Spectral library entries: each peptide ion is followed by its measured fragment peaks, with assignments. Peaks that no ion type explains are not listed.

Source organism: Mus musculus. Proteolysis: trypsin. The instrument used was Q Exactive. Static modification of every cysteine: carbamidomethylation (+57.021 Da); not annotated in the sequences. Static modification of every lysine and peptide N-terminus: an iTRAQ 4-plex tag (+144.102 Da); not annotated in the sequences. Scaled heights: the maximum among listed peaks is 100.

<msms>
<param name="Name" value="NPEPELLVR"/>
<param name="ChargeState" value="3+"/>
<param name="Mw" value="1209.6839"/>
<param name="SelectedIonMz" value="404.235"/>
<MZ>102.055 145.108 158.092 175.119 231.157 257.161 259.152 274.187 340.187 369.261 370.245 387.272 457.253 485.248 500.356 611.388 629.399 726.452</MZ>
<RelativeIntensity>24 100 20 87 10 23 87 33 18 7 8 51 14 56 59 24 25 28</RelativeIntensity>
<assignment>"Imm-E" "intact tag" "y1-NH3+" "y1+" "a1+" "y2-NH3+" "b1+" "y2+" "internal PEL" "y3-H2O+" "y3-NH3+" "y3+" "a3+" "b3+" "y4+" "y5-H2O+" "y5+" "y6+"</assignment>
</msms>
Match confidence: 99%

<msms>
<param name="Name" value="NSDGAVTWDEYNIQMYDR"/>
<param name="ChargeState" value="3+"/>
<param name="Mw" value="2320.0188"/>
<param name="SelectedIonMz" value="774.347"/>
<MZ>136.076 145.108 158.092 159.092 175.119 242.150 245.077 259.152 260.139 273.119 278.113 288.134 290.146 302.113 346.184 356.193 403.161 431.156 436.182 453.209 461.211 518.233 561.275 571.260 584.250 589.270 660.343 688.339 694.298 695.282 712.309 771.376 789.387 825.393 922.409 939.436 1090.493 1102.499 1219.539 1231.542 1346.568</MZ>
<RelativeIntensity>46 6 6 52 49 4 9 17 9 7 10 9 9 11 4 4 10 5 7 14 31 33 25 4 24 100 9 59 7 12 31 33 16 20 5 25 9 16 7 9 8</RelativeIntensity>
<assignment>"Imm-Y" "intact tag" "y1-NH3+" "Imm-W" "y1+" "internal IQ" "internal DE" "b1+" "internal TW-CO" "y2-NH3+" "internal YN" "internal TW" "y2+" "internal WD" "b2+" "internal NIQ" "internal TWD" "internal WDE" "y3-NH3+" "y3+" "b3+" "b4+" "a5+" "b5-H2O+" "y4+" "b5+" "a6+" "b6+" "y5-H2O+" "y5-NH3+" "y5+" "b7-H2O+" "b7+" "y6+" "y7-NH3+" "y7+" "b9+" "y8+" "b10+" "y9+" "y10+"</assignment>
</msms>
Match confidence: 99%

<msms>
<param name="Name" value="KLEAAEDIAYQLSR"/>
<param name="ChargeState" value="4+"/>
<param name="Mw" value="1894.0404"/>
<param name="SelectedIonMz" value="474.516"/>
<MZ>102.055 136.076 145.109 158.092 175.119 245.124 262.150 292.129 330.220 365.739 375.235 401.257 465.778 485.282 486.266 503.293 514.287 523.292 579.834 659.432 666.357 730.470 737.395 1045.577</MZ>
<RelativeIntensity>4 55 13 9 41 7 9 7 20 21 23 20 19 4 13 23 4 100 4 7 28 5 10 23</RelativeIntensity>
<assignment>"Imm-E" "Imm-Y" "intact tag" "y1-NH3+" "y1+" "y2-NH3+" "y2+" "internal YQ" "b3++" "b4++" "y3+" "b5++" "b6++" "y4-H2O+" "y4-NH3+" "y4+" "b7-H2O++" "b7++" "b8++" "b3+" "y5+" "b4+" "y6+" "b7+"</assignment>
</msms>
Match confidence: 99%

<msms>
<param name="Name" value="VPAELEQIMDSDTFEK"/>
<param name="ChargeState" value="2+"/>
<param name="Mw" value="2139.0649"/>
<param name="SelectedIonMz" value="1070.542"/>
<MZ>145.108 216.182 244.178 291.215 298.140 371.193 411.222 420.257 541.311 567.327 654.393 668.374 870.427 911.495 985.460 1116.500</MZ>
<RelativeIntensity>90 37 21 77 90 24 31 66 34 29 22 54 100 26 27 28</RelativeIntensity>
<assignment>"intact tag" "a1+" "b1+" "y1+" "internal PAE" "internal LEQ" "internal PAEL" "y2+" "b4+" "y3+" "b5+" "y4+" "y6+" "b7+" "y7+" "y8+"</assignment>
</msms>
Match confidence: 99%